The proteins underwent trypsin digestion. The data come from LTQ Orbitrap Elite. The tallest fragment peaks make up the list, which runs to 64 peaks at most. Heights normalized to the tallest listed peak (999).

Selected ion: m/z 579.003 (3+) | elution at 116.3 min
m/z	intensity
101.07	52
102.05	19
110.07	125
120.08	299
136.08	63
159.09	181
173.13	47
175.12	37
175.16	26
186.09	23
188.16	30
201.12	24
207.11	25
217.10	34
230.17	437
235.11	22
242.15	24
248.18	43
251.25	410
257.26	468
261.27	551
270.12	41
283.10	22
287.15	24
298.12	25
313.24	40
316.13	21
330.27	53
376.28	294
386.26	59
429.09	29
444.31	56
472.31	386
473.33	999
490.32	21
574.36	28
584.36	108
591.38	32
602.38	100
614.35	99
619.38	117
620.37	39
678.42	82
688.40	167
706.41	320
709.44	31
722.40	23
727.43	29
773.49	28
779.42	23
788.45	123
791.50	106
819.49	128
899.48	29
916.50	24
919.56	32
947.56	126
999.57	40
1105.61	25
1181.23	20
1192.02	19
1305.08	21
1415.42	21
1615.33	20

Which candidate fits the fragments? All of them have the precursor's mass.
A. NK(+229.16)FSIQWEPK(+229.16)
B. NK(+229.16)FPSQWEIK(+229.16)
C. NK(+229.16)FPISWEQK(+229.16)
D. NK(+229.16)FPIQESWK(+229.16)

Candidate A. Tally of matched b and y ions: 9 for A, 3 for B, 3 for C and 3 for D.

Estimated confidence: 99%
Annotation:
473.33  y2
230.17  intact tag
472.31  b2
706.41  b4
120.08  imm. F
376.28  y1
159.09  imm. W
688.40  b4-H2O
819.49  b5
947.56  b6
788.45  y4
619.38  b3
584.36  y3-H2O
791.50  a5
602.38  y3
678.42  a4
444.31  a2
101.07  imm. Q
173.13  int(SI-CO)
217.10  int(FS-H2O)
591.38  a3
919.56  a6
899.48  y5-NH3
207.11  int(FS-CO)
298.12  int(WE-H2O)
242.15  int(IQ)
201.12  int(SI)
235.11  int(FS)
316.13  int(WE)
102.05  imm. E